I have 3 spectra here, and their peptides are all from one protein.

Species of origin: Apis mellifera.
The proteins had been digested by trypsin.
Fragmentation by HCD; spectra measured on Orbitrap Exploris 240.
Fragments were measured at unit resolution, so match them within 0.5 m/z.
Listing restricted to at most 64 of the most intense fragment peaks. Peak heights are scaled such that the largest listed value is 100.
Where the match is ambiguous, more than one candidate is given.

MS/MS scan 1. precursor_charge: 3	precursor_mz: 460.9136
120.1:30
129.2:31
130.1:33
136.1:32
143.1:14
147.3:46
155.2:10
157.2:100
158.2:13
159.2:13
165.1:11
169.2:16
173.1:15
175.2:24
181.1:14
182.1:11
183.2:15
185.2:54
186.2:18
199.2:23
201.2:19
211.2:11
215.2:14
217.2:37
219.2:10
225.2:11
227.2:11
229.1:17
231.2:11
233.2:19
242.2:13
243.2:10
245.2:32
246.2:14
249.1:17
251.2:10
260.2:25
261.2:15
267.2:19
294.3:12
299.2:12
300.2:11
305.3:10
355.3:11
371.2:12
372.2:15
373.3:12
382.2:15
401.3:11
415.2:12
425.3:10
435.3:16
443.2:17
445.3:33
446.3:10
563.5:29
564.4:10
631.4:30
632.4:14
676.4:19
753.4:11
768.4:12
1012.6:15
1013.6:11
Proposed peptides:
1. LAALDEHWGQLK | 99%
Annotation: 147.3 (y1 +K); 260.2 (y2 +L); 445.3 (y4 +GQ); 631.4 (y5 +W); 768.4 (y6 +H); 1012.6 (y8 +DE); 563.5 (y9²⁺ +L); 185.2 (b2 +LA); 129.2 (y1-H2O); 242.2 (y2-H2O); 157.2 (a2); 159.2 (imm. W); 446.3 (y4 M+1); 632.4 (y5 M+1); 1013.6 (y8 M+1)

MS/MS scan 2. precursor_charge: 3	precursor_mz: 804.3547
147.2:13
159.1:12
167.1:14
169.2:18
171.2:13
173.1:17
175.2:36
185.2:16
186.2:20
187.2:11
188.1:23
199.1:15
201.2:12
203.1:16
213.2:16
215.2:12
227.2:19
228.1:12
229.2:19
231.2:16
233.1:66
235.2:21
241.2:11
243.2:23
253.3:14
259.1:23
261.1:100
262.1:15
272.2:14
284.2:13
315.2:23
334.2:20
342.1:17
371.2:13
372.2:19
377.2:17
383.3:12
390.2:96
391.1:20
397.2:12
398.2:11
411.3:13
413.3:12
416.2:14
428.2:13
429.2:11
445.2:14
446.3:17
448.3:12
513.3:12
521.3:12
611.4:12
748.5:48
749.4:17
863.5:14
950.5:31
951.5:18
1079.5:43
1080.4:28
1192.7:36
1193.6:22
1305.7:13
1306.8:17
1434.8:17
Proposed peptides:
1. MEEMVATGQELIESDHYASDR | 99%
Annotation: 175.2 (y1 +R); 377.2 (y3 +SD); 448.3 (y4 +A); 611.4 (y5 +Y); 748.5 (y6 +H); 863.5 (y7 +D); 950.5 (y8 +S); 1079.5 (y9 +E); 1192.7 (y10 +I); 1305.7 (y11 +L); 1434.8 (y12 +E); 261.1 (b2 +ME); 390.2 (b3 +E); 521.3 (b4 +M); 272.2 (y2-H2O); 243.2 (b2-H2O); 372.2 (b3-H2O); 233.1 (a2); 391.1 (b3 M+1); 749.4 (y6 M+1); 951.5 (y8 M+1); 1080.4 (y9 M+1); 1193.6 (y10 M+1)

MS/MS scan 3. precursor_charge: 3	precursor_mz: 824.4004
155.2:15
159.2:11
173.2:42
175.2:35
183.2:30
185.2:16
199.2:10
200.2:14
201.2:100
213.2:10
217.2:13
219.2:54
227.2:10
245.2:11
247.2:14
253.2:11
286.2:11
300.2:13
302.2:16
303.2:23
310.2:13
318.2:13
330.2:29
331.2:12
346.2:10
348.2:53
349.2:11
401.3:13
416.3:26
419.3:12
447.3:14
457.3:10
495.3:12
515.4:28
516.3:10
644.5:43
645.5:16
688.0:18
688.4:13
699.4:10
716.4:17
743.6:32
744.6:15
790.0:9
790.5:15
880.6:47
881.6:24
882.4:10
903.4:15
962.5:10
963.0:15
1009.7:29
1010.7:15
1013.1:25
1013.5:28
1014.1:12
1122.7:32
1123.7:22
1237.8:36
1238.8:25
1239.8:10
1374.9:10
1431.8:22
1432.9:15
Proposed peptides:
1. EAFVTTDEFGHDLEHVEVLQR | 99%
Annotation: 175.2 (y1 +R); 303.2 (y2 +Q); 416.3 (y3 +L); 515.4 (y4 +V); 644.5 (y5 +E); 743.6 (y6 +V); 880.6 (y7 +H); 1009.7 (y8 +E); 1122.7 (y9 +L); 1237.8 (y10 +D); 1374.9 (y11 +H); 688.0 (y11²⁺); 1431.8 (y12 +G); 716.4 (y12²⁺); 790.0 (y13²⁺ +F); 962.5 (y16²⁺ +TDE); 1013.1 (y17²⁺ +T); 201.2 (b2 +EA); 348.2 (b3 +F); 447.3 (b4 +V); 286.2 (y2-NH3); 183.2 (b2-H2O); 330.2 (b3-H2O); 173.2 (a2); 516.3 (y4 M+1); 645.5 (y5 M+1); 744.6 (y6 M+1); 881.6 (y7 M+1); 1010.7 (y8 M+1); 1123.7 (y9 M+1); 1238.8 (y10 M+1); 1432.9 (y12 M+1)

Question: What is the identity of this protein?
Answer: Spectrin alpha chain isoform X1 (551291, A0A7M7IGA1).